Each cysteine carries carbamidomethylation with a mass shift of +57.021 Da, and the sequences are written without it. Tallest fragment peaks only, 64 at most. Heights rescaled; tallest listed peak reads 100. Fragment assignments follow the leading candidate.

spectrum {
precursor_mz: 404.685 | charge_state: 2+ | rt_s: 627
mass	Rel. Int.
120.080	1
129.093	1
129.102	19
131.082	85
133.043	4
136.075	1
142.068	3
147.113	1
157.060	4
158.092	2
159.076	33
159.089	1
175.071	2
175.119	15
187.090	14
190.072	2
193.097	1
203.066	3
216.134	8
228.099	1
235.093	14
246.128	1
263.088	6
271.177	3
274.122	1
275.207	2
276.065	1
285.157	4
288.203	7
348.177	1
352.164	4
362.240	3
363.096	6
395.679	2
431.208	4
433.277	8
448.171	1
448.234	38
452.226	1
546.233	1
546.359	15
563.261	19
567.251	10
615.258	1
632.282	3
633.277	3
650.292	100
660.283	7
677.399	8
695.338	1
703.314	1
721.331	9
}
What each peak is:
| m/z | ion |
|---|---|
| 175.119 | y1 +R |
| 288.203 | y2 +L |
| 448.234 | y3 +C |
| 563.261 | y4 +D |
| 650.292 | y5 +S |
| 721.331 | y6 +A |
| 159.076 | b2 +SA |
| 158.092 | y1-17 |
| 271.177 | y2-17 |
| 431.208 | y3-17 |
| 546.233 | y4-17 |
| 632.282 | y5-18 |
| 703.314 | y6-18 |
| 352.164 | y6-18^2 |
| 228.099 | b3-18 |
| 131.082 | a2 |
| 395.679 | precursor-18^2 |
| 175.071 | internal SD-28 |
| 203.066 | internal SD |
| 246.128 | internal CL-28 |
| 274.122 | internal CL |
| 276.065 | internal DC |
| 363.096 | internal SDC |
| 133.043 | imm(C(cam)) |
Top hit: SASDCLR - high
Theoretical neutral mass: 807.3545 Da | Cleavages seen: 6 of 6 | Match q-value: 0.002 | Protein match: Ectonucleotide pyrophosphatase/phosphodiesterase 3 (ENPP3, A0A8C6V7L7) | Residues: 672-678 | Measured neutral mass: 807.355 Da

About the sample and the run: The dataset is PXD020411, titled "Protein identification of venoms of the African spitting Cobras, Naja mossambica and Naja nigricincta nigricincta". The study's record names Naja mossambica and Naja nigricincta nigricincta. The sample: material: venom; extract: unstained SDS-PAGE, in-gel trypsin digestion; method: DDA re-run with precursor exclusion list. Digestion: trypsin.